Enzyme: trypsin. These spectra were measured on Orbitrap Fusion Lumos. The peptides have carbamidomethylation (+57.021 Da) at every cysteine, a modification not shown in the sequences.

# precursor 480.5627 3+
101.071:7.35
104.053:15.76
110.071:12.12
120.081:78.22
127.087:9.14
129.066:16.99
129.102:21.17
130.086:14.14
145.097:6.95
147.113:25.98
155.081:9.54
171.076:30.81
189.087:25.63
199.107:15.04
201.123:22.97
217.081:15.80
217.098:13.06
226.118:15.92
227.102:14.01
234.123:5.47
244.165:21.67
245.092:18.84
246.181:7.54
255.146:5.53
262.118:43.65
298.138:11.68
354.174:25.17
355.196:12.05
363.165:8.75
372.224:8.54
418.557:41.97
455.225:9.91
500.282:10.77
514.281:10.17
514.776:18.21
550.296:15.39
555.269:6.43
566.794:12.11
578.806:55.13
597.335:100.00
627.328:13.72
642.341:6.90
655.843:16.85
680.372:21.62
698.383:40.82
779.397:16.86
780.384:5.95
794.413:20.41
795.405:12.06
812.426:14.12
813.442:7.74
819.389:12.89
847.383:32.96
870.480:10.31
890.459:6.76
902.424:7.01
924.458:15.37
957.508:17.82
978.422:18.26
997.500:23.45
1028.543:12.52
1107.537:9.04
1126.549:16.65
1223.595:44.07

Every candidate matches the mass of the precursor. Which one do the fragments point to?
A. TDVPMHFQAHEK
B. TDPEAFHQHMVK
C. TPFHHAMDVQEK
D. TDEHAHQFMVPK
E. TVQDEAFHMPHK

The answer is B.

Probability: 99%
Interpreted peaks: 101.071: immonium Q, 104.053: immonium M, 110.071: immonium H, 120.081: immonium F, 129.102: y1-H2O, 130.086: y1-NH3, 147.113: y1, 189.087: a2, 217.081: b2, 246.181: y2, 298.138: int. PEA, 455.225: y7-NH3²⁺, 514.281: y4, 555.269: y9-NH3²⁺, 642.341: y5, 779.397: y6, 997.500: y8, 1126.549: y9, 1223.595: y10